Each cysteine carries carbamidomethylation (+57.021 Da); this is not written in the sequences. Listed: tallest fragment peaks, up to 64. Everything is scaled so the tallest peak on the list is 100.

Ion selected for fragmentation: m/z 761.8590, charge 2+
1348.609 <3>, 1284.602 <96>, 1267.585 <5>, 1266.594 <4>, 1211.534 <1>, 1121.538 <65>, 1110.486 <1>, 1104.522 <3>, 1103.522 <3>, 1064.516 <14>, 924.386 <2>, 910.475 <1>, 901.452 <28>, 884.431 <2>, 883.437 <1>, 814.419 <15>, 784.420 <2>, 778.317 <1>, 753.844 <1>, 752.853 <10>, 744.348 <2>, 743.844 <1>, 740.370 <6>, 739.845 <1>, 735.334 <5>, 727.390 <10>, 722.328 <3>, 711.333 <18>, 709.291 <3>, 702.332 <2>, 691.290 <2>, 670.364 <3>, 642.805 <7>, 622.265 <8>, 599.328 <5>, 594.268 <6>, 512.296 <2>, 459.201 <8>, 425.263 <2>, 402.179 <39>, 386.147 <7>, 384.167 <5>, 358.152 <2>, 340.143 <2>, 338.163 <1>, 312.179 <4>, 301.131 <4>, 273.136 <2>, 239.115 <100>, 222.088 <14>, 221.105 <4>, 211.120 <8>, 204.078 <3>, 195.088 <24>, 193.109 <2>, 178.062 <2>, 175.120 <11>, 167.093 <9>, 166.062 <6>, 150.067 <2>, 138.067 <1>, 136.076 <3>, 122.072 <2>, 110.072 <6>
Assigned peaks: 175.120: y1+, 312.179: y2+, 425.263: y3+, 512.296: y4+, 599.328: y5+, 670.364: y6+, 727.390: y7+, 814.419: y8+, 901.452: y9+, 1064.516: y10+, 1121.538: y11+, 1284.602: y12+, 642.805: y12++, 711.333: y13++, 239.115: b2+, 402.179: b3+, 459.201: b4+, 622.265: b5+, 709.291: b6+, 924.386: b9+, 1211.534: b12+, 1348.609: b13+, 883.437: y9-H2O+, 884.431: y9-NH3+, 1103.522: y11-H2O+, 1266.594: y12-H2O+, 1267.585: y12-NH3+, 702.332: y13-H2O++, 221.105: b2-H2O+, 384.167: b3-H2O+, 691.290: b6-H2O+, 778.317: b7-H2O+, 211.120: a2+, 594.268: a5+, 752.853: p-H2O++, 273.136: internal HY-CO, 301.131: internal HY, 358.152: internal HYG, 110.072: H immonium, 136.076: Y immonium, 1104.522: y11-H2O+ isotope
Putative peptide: THYGYSSGASSLHR
Confidence: very strong
Also possible: none
Precursor error: +4.9 ppm | Bonds covered: 13 of 13 | From protein: Dipeptidase 1 (DPEP1, P16444) | Protein's organism: Homo sapiens | Precursor neutral mass: 1521.703 Da

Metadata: This sample is of Homo sapiens origin. Proteolytic enzyme: trypsin. Dissociation method: HCD.